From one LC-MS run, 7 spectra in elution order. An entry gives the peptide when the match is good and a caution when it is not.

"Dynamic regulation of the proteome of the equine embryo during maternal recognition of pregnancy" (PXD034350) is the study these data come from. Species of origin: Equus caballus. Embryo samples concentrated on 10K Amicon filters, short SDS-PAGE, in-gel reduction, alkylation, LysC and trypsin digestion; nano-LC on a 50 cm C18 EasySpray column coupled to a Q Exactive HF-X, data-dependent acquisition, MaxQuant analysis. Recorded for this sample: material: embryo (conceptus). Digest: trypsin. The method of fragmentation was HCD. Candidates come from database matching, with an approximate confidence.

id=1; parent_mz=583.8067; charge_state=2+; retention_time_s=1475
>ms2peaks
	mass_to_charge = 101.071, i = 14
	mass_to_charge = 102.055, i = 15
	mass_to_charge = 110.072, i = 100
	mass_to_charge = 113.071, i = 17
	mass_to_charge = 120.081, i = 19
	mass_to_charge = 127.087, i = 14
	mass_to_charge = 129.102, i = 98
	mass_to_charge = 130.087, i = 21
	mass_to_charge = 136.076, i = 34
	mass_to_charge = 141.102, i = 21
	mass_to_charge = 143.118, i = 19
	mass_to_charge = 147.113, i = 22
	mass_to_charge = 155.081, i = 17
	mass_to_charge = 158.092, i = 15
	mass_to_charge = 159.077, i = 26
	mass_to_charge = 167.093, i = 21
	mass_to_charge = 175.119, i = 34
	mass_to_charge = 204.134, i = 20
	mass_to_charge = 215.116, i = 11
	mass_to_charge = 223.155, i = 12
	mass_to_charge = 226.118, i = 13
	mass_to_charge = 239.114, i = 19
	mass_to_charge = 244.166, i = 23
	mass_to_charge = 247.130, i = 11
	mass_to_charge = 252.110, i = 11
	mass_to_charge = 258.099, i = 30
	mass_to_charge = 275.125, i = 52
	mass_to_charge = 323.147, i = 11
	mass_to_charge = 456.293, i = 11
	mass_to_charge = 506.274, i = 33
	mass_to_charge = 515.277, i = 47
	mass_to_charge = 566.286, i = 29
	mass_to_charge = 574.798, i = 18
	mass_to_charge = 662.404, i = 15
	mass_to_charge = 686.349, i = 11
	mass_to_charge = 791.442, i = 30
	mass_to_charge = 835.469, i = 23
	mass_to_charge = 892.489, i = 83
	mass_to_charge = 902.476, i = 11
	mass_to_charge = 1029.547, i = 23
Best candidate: HHTE(+57.02)IVFAR (prob. 40%)
Assignments: imm. H (110.07), imm. F (120.08), y1-NH3 (158.09), y1 (175.12), internal HT (239.11), a2 (247.13), b2 (275.13), y8-H2O^2 (506.27), y8^2 (515.28), precursor-H2O^2 (574.80), y6 (791.44), y7 (892.49), y8 (1029.55)

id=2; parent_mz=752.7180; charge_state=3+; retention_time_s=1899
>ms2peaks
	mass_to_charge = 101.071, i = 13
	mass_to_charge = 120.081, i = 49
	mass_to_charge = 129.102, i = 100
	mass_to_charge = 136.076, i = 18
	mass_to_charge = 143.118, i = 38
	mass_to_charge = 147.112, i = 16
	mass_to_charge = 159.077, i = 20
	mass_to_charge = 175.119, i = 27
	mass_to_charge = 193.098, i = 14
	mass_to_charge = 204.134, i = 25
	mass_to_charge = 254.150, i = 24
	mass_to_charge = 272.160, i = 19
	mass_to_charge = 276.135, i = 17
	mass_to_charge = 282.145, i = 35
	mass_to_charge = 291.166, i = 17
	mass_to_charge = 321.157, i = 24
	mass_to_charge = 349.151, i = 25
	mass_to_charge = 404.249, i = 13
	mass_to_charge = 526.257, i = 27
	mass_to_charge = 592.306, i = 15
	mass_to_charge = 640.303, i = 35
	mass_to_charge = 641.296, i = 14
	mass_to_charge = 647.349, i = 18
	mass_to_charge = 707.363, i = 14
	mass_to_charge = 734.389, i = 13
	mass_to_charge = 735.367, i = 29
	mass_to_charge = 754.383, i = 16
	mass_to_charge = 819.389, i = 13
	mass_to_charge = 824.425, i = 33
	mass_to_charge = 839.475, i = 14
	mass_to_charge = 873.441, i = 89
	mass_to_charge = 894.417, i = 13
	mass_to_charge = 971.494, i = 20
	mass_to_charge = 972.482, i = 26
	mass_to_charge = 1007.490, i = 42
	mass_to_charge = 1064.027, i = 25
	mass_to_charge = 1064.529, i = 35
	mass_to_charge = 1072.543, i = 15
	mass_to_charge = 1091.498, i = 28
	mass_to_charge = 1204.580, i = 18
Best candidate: KLNIARDEQDTFAINSYTR at M+1 (prob. 90%)
PTMs: none; Monoisotopic mass: 2254.1342 Da
Assignments: imm. Q (101.07), imm. F (120.08), imm. Y (136.08), y1 (175.12), y4 (526.26), b10^2 (592.31), y5 (640.30), b12-H2O^2 (707.36), y7 (824.43), y8 (971.49), y17^2 (1007.49), y18^2 (1064.03), y18^2+i (1064.53), y9 (1072.54)

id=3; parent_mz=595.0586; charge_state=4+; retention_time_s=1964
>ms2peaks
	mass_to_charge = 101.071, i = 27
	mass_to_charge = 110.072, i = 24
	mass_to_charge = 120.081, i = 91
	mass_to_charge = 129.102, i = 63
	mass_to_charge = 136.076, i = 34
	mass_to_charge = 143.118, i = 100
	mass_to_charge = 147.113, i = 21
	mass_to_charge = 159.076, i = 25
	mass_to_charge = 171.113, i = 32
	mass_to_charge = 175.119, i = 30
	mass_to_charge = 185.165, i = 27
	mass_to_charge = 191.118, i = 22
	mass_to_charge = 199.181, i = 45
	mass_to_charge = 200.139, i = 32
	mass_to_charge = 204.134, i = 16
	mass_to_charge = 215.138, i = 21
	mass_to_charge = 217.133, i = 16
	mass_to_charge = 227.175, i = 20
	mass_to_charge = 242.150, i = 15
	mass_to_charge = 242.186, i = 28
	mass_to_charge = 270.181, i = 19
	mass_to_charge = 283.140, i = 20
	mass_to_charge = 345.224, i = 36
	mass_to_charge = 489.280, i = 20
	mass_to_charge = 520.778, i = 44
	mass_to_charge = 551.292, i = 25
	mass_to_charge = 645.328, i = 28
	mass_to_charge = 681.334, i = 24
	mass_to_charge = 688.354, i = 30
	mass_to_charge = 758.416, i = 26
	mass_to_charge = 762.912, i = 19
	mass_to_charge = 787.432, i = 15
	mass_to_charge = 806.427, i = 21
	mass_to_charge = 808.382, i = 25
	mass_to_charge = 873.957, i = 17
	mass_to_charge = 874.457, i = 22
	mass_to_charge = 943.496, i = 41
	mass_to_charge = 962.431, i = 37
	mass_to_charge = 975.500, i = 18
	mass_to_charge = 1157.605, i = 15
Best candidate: AVAFQNPQAH(+57.02)VIENLHAAAYR (prob. 35%)
Assignments: imm. Q (101.07), imm. H (110.07), imm. F (120.08), imm. Y (136.08), a2 (143.12), b2 (171.11), y1 (175.12), b3 (242.15), y5 (551.29), y6 (688.35), y15^2 (873.96), y15^2+i (874.46), y10 (1157.61)

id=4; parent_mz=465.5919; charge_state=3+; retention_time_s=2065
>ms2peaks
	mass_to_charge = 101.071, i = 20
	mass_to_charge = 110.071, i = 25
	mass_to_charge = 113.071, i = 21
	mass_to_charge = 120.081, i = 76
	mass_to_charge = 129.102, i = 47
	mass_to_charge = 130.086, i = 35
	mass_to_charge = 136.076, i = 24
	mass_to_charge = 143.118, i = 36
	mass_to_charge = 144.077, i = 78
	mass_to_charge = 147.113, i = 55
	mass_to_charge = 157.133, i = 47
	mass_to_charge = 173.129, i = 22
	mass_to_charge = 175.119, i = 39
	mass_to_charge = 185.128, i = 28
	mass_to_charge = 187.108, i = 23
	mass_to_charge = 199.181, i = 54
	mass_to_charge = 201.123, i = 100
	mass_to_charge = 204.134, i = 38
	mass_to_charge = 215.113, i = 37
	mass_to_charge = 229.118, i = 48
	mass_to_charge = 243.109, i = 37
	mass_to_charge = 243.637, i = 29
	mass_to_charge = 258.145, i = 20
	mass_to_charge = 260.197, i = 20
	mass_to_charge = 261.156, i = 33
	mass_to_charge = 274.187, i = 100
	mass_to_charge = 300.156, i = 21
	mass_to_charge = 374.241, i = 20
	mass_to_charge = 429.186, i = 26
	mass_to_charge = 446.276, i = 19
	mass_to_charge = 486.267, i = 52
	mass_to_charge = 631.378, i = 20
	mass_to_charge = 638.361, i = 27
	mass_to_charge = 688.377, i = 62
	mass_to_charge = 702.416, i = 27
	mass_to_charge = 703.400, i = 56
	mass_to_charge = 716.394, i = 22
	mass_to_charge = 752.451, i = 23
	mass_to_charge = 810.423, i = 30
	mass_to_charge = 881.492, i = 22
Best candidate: GFGH(+57.02)IGIAVPDVR (prob. 20%); or (+57.02)-GFGHIGIAVPDVR (prob. 15%); or LLFKGSEM(+15.99)VVAGK (prob. 5%)
Assignments, assuming the first: imm. H (110.07), imm. F (120.08), y1 (175.12), y4^2 (243.64), y2 (274.19), y4 (486.27), y6-H2O (638.36), b8 (810.42)

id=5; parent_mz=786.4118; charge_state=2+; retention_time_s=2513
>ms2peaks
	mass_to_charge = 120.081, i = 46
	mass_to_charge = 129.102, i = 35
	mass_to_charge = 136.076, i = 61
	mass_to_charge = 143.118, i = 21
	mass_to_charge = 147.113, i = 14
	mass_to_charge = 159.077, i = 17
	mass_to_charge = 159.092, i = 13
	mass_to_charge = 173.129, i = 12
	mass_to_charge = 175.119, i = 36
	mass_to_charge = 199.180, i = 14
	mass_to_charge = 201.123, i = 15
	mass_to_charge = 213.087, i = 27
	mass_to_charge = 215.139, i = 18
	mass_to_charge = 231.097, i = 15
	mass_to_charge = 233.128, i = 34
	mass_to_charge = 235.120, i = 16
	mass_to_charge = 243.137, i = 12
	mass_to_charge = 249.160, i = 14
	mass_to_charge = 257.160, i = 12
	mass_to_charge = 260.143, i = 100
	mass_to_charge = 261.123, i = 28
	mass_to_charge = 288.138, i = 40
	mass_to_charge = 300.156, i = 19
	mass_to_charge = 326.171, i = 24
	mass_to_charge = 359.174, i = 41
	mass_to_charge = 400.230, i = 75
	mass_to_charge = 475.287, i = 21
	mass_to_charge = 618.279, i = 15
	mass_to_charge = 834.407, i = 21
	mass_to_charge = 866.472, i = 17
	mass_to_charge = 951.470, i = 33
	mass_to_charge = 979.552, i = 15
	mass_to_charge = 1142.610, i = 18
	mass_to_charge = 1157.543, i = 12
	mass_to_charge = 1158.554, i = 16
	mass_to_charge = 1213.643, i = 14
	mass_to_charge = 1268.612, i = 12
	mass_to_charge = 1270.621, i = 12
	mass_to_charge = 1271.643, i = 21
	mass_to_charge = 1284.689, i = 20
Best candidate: (+43.01)-MLAAYLYEVSQLK (prob. 75%)
Assignments: y1-H2O (129.10), imm. Y (136.08), y1 (147.11), a2 (260.14), b2 (288.14), b3 (359.17), y4 (475.29), y7 (866.47), y8 (979.55), y9 (1142.61), y10 (1213.64), y11 (1284.69)

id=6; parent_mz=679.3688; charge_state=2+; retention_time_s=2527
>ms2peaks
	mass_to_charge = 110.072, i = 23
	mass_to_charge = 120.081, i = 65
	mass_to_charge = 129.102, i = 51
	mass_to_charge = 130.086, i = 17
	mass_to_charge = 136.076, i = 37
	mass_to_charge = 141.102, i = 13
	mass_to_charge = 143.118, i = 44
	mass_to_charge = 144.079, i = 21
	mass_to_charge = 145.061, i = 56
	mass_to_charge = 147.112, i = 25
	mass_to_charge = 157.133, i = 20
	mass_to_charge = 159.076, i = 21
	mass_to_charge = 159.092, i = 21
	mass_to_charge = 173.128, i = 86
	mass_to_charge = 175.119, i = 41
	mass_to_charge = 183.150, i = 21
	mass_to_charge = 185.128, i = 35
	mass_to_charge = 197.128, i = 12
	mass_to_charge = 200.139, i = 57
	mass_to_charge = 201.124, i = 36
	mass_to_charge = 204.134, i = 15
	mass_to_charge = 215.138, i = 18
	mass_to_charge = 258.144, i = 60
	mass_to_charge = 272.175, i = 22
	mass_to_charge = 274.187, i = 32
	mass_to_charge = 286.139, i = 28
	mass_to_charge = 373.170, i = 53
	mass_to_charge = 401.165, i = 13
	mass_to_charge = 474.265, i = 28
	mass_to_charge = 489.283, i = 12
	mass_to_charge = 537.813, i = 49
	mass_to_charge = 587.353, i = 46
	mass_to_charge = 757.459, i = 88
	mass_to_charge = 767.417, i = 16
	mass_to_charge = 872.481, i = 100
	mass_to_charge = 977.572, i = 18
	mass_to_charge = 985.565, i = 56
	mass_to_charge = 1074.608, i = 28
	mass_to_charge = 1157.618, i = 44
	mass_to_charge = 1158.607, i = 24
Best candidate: SLD(+57.02)LDGIIAEVR (prob. 70%); or (+57.02)-SLDLDGIIAEVR (prob. 5%)
The site of the modification is ambiguous.
Assignments, assuming the first: internal IA-CO (157.13), a2 (173.13), y1 (175.12), internal IA (185.13), b2 (201.12), internal LD(+57.02)-CO (258.14), y2 (274.19), internal LD(+57.02) (286.14), b3 (373.17), internal D(+57.02)LD (401.17), y4 (474.27), y5 (587.35), y7 (757.46), y8 (872.48), y9 (985.57), y10 (1157.62)

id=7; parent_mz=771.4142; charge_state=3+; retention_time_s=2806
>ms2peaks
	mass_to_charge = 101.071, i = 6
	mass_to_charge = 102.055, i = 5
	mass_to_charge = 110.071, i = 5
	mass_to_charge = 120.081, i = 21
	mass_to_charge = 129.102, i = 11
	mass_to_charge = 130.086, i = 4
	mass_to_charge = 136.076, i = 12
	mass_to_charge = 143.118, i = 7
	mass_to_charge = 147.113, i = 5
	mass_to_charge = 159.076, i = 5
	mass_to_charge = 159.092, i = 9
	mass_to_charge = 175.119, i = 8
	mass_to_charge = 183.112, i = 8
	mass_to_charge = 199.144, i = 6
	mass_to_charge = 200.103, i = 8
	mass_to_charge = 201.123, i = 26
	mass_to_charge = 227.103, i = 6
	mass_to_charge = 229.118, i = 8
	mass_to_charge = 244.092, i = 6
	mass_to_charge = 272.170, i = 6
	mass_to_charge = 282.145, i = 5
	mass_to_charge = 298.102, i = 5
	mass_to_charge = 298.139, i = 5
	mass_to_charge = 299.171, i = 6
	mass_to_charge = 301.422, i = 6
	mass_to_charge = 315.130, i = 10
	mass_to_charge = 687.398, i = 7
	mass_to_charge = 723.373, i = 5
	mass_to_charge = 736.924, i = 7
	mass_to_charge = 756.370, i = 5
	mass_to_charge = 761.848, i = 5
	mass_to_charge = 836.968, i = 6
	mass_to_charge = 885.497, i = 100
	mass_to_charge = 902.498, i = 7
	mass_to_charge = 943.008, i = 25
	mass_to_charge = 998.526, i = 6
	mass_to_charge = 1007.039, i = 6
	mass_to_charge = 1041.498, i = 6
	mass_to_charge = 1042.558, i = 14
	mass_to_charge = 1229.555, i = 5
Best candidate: EVAQDPEAVTEVFLTALRAPR (prob. 90%)
PTMs: none; Monoisotopic mass: 2311.2172 Da
Assignments: imm. Q (101.07), a1 (102.06), imm. F (120.08), y1 (175.12), internal AQ (200.10), a2 (201.12), internal PE (227.10), b2 (229.12), internal QD (244.09), y2 (272.17), b3-H2O (282.15), internal PEA (298.14), internal VAQ (299.17), internal AQD (315.13), y12^2 (687.40), y13^2 (736.92), y15^2 (836.97), y16^2 (885.50), y17^2 (943.01), y18-NH3^2 (998.53), y18^2 (1007.04), y19^2 (1042.56)